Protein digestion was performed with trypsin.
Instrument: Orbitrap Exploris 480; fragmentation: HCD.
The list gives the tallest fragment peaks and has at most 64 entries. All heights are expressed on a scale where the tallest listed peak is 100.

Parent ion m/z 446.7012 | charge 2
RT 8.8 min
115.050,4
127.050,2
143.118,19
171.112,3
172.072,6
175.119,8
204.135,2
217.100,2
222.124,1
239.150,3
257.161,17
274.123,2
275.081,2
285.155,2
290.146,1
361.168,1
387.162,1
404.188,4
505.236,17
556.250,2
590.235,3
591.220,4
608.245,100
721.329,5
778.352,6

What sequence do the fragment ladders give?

Precursor m/z 446.7012, charge 2+, neutral mass 891.388 Da.

y ladder from the C-terminus, baseline water + proton = 19.018:
y1 175.119: +156.101 = R
y2 290.146: +115.027 = D
y3 404.188: +114.042 = N
y4 505.236: +101.048 = T
y5 608.245: +103.009 = C
y6 721.329: +113.084 = L/I
y7 778.352: +57.023 = G
Step from the last y ion to MH+: 114.04 = tentatively N, or G + G

The b-ion series, read from the N-terminus, with a start of 1.007 (one proton):
b 115.050: +114.043 = tentatively N, or G + G
b 172.072: +57.022 = G
b 285.155: +113.083 = L/I

Sequence with mass gaps: [gap 114.043]GLCTNDR. I and L are not distinguished.

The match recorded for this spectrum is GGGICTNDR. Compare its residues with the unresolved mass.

114.043 Da is GG, whose residues add up to 114.043.
Total: 891.387 Da calculated, 891.388 Da from the precursor.

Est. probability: 99%
Annotated peaks:
m/z 608.245: y(5)
m/z 143.118: int(GI-CO)
m/z 257.161: a(4)
m/z 505.236: y(4)
m/z 175.119: y(1)
m/z 172.072: b(3)
m/z 778.352: y(7)
m/z 721.329: y(6)
m/z 404.188: y(3)
m/z 115.050: b(2)
m/z 591.220: y(5)-NH3
m/z 590.235: y(5)-H2O
m/z 171.112: int(GI)
m/z 274.123: int(GIC)
m/z 217.100: int(IC)
m/z 285.155: b(4)
m/z 387.162: y(3)-NH3
m/z 290.146: y(2)
m/z 361.168: y(6)^2